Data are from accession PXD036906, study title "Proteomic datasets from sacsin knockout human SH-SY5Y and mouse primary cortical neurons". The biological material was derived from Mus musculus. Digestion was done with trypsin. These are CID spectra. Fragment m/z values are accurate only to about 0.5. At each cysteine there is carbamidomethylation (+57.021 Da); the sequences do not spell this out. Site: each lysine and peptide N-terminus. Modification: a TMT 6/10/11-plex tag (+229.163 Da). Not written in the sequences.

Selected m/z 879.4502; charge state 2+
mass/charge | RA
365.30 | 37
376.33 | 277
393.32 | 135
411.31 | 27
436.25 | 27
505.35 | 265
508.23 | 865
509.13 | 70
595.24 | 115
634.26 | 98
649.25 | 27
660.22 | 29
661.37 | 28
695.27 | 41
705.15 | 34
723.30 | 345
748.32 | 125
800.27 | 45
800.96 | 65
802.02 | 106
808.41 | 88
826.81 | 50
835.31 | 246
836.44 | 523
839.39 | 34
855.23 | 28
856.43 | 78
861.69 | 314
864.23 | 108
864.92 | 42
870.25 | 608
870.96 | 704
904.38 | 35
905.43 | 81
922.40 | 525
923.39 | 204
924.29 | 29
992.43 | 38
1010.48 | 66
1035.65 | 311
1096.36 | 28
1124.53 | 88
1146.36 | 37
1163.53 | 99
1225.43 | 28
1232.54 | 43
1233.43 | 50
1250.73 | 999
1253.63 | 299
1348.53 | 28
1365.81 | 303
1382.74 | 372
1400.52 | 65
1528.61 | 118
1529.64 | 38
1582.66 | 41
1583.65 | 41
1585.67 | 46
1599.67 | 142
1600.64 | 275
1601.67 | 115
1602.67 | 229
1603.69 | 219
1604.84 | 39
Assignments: 365.30: a1, 376.33: y1, 393.32: b1, 505.35: y2, 508.23: b2, 509.13: b2 iso1, 595.24: b3, 634.26: y3, 695.27: a4, 723.30: b4, 748.32: y4, 808.41: a5, 835.31: y5, 836.44: b5, 870.25: precursor-H2O²⁺, 904.38: y6-H2O, 905.43: b6-H2O or y6-NH3, 922.40: y6, 992.43: b7-H2O, 1010.48: b7, 1035.65: y7, 1124.53: b8, 1163.53: y8, 1232.54: y9-H2O, 1250.73: y9, 1253.63: b9, 1348.53: y10-NH3, 1365.81: y10, 1382.74: b10
Best candidate: YDSQLSSNEEK 99%
Mods: only the fixed ones
Chemical formula: C69[13C]8H122N16[15N]2O28
Theoretical neutral mass: 1756.8885 Da
Matched intensity: 67%
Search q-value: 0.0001
Source protein: Zinc transporter ZIP6 (Slc39a6, Q8C145)
Neutral mass: 1756.886 Da